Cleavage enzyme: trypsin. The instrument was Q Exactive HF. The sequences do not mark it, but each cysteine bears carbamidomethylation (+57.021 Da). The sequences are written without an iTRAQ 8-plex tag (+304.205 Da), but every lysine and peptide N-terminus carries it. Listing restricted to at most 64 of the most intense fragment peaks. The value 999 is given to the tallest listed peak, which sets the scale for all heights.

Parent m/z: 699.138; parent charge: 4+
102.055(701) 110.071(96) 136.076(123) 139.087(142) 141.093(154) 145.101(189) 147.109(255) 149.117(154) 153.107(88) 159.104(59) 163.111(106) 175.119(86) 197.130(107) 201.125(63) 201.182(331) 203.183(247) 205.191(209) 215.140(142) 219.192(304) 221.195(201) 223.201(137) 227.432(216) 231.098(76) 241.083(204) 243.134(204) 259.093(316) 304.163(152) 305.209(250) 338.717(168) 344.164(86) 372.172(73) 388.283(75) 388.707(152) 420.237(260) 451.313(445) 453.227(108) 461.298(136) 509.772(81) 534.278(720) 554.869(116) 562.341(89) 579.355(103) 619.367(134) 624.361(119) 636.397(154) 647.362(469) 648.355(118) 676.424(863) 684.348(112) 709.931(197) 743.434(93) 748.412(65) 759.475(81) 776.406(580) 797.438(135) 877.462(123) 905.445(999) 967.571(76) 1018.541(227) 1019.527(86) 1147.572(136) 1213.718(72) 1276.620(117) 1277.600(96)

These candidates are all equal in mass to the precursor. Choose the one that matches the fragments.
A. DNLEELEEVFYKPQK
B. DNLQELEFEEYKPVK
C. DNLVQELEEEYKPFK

Answer: A

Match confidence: 0.99
Fragment ions: y1 = 451.31, y3 = 676.42, y3++ = 338.72, y4++ = 554.87, y5++ = 636.40, y6++ = 709.93, y7++ = 759.48, b1 = 420.24, b2 = 534.28, b3 = 647.36, b4 = 776.41, b5 = 905.45, b6 = 1018.54, b7 = 1147.57, b8 = 1276.62, y2-NH3 = 562.34, a3 = 619.37, a4 = 748.41, int. LE-CO = 215.14, int. EE-CO = 231.10, int. LE = 243.13, int. EE = 259.09, int. LEE = 372.17, int. FYK = 743.43, imm(E) = 102.06, imm(Y) = 136.08, intact tag = 305.21